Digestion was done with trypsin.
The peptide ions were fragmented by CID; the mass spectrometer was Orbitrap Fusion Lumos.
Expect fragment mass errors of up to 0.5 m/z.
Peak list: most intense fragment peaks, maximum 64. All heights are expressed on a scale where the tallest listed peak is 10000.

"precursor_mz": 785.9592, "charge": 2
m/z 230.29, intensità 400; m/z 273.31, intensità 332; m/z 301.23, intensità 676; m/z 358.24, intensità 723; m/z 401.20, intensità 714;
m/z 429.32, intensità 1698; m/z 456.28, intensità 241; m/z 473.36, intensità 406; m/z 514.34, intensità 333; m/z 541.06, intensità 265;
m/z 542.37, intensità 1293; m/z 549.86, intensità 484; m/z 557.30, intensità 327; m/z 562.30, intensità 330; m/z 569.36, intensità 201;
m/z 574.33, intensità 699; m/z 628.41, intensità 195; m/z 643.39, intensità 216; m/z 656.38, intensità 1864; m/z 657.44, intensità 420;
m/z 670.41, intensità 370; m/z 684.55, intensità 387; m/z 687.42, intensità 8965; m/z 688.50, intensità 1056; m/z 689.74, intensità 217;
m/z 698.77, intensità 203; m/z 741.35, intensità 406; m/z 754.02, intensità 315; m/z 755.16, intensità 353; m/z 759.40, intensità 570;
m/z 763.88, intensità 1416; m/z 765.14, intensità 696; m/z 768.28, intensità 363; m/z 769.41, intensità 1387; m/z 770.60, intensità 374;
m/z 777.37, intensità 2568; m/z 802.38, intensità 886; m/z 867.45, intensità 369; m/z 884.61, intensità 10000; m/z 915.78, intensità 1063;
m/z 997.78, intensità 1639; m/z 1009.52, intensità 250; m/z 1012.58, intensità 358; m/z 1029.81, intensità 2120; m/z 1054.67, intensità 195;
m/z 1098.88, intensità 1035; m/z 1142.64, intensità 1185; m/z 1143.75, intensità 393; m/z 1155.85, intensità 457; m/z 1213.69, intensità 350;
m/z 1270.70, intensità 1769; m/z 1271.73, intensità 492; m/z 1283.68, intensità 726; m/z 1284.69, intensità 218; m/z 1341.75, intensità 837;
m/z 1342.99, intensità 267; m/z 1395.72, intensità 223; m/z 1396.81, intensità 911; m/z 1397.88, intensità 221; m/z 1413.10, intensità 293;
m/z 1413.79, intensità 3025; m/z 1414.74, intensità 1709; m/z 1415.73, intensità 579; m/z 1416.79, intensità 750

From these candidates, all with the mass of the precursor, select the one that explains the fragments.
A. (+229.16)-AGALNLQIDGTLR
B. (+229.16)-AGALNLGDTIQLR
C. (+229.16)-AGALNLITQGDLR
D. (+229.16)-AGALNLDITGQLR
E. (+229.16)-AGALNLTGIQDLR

(+229.16)-AGALNLDITGQLR, labeled D. Matched ions (b and y): 14 for A, 15 for B, 15 for C, 21 for D and 14 for E.

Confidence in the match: high
Ion assignments:
ion	m/z
a1	273.31
b1	301.23
b2	358.24
a3	401.20
b3	429.32
y4-17	456.28
y4	473.36
a4	514.34
b4	542.37
y5-17	557.30
y5	574.33
a5	628.41
b5	656.38
b5 isotope	657.44
y6-17	670.41
y6	687.42
y6 isotope	688.50
b6	769.41
b6 isotope	770.60
y7	802.38
b7-17	867.45
b7	884.61
b8	997.78
y9-17	1012.58
y10	1142.64
y10 isotope	1143.75
y11	1213.69
y12	1270.70
y12 isotope	1271.73
b11	1283.68
b11 isotope	1284.69
b12	1396.81
b12 isotope	1397.88